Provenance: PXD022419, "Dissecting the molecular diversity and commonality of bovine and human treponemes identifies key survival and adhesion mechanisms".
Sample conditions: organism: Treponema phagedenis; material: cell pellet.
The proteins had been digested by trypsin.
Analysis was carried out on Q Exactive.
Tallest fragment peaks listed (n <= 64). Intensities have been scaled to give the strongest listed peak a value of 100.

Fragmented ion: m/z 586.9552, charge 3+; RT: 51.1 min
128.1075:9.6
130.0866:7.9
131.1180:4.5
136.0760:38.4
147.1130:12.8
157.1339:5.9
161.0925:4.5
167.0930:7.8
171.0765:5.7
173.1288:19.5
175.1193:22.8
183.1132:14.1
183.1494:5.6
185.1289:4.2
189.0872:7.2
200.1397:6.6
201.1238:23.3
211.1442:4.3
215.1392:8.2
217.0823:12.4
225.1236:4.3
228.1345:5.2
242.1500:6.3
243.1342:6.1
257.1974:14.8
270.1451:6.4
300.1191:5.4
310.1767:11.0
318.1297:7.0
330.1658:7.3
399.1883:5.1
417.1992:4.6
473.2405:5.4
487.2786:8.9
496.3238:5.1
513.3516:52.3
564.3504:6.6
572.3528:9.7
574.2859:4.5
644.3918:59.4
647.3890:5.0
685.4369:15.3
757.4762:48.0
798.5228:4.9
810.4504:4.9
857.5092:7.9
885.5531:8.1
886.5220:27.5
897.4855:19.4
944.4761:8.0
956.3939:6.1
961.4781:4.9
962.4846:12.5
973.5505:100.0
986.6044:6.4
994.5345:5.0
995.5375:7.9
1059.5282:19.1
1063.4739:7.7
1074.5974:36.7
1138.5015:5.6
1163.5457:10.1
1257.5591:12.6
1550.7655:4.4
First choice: IQLFH(cam)DSGMVTYYK
Conf.: 0.40
Observed mass: 1757.844 Da
Fragment matches:
128.1075:9.6 "?"
130.0866:7.9 "y1-NH3"
131.1180:4.5 "?"
136.0760:38.4 "imm(Y)"
147.1130:12.8 "y1"
157.1339:5.9 "?"
161.0925:4.5 "?"
167.0930:7.8 "?"
171.0765:5.7 "?"
173.1288:19.5 "?"
175.1193:22.8 "?"
183.1132:14.1 "?"
183.1494:5.6 "?"
185.1289:4.2 "?"
189.0872:7.2 "?"
200.1397:6.6 "?"
201.1238:23.3 "?"
211.1442:4.3 "?"
215.1392:8.2 "?"
217.0823:12.4 "?"
225.1236:4.3 "b2-NH3"
228.1345:5.2 "?"
242.1500:6.3 "b2"
243.1342:6.1 "?"
257.1974:14.8 "?"
270.1451:6.4 "?"
300.1191:5.4 "?"
310.1767:11.0 "y2"
318.1297:7.0 "?"
330.1658:7.3 "?"
399.1883:5.1 "?"
417.1992:4.6 "?"
473.2405:5.4 "y3"
487.2786:8.9 "?"
496.3238:5.1 "?"
513.3516:52.3 "?"
564.3504:6.6 "?"
572.3528:9.7 "?"
574.2859:4.5 "y4"
644.3918:59.4 "?"
647.3890:5.0 "?"
685.4369:15.3 "?"
757.4762:48.0 "?"
798.5228:4.9 "?"
810.4504:4.9 "?"
857.5092:7.9 "?"
885.5531:8.1 "?"
886.5220:27.5 "?"
897.4855:19.4 "?"
944.4761:8.0 "?"
956.3939:6.1 "?"
961.4781:4.9 "?"
962.4846:12.5 "?"
973.5505:100.0 "?"
986.6044:6.4 "?"
994.5345:5.0 "?"
995.5375:7.9 "?"
1059.5282:19.1 "?"
1063.4739:7.7 "y9"
1074.5974:36.7 "?"
1138.5015:5.6 "?"
1163.5457:10.1 "?"
1257.5591:12.6 "y10"
1550.7655:4.4 "?"